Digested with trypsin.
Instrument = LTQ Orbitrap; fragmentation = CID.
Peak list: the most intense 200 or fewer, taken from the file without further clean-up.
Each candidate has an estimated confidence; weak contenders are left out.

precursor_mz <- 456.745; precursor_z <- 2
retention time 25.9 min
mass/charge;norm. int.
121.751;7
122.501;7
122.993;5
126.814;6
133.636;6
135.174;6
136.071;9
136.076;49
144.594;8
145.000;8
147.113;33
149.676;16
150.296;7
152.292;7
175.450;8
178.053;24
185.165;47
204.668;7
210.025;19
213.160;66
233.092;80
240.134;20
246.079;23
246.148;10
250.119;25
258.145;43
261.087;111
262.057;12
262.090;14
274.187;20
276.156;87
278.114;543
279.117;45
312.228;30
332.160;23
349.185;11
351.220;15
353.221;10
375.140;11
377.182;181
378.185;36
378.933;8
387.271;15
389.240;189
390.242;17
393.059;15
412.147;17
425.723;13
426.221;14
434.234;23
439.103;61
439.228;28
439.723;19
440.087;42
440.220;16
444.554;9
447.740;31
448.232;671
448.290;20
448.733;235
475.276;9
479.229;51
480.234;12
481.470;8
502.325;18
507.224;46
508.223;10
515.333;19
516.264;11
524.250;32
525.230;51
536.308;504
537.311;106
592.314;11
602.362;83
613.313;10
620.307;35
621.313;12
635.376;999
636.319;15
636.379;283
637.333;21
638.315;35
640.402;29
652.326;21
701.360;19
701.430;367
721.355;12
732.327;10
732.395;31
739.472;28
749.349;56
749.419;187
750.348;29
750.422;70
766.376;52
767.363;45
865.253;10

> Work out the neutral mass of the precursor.
911.475 Da; that is (m/z − 1.00728) times 2.

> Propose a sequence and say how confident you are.
YNVFIEK
Probability correct: 0.99

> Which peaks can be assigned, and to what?
ion	m/z
immonium Y	136.076
y1	147.113
a2	250.119
y2-H2O	258.145
b2-NH3	261.087
b2-NH3 M+1	262.090
y2	276.156
b2	278.114
b2 M+1	279.117
a3	349.185
b3	377.182
b3 M+1	378.185
y3	389.240
y3 M+1	390.242
precursor-H2O²⁺	447.740
precursor-NH3²⁺	448.232
precursor-NH3²⁺ M+1	448.733
b4-NH3	507.224
b4-NH3 M+1	508.223
b4	524.250
y4	536.308
y4 M+1	537.311
b5-NH3	620.307
b5-NH3 M+1	621.313
y5	635.376
y5 M+1	636.379
b5	637.333
y6-NH3	732.395
b6-NH3	749.349
y6	749.419
b6-NH3 M+1	750.348
y6 M+1	750.422
b6	766.376

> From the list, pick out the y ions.
y1, y2, y3, y4, y5 and y6.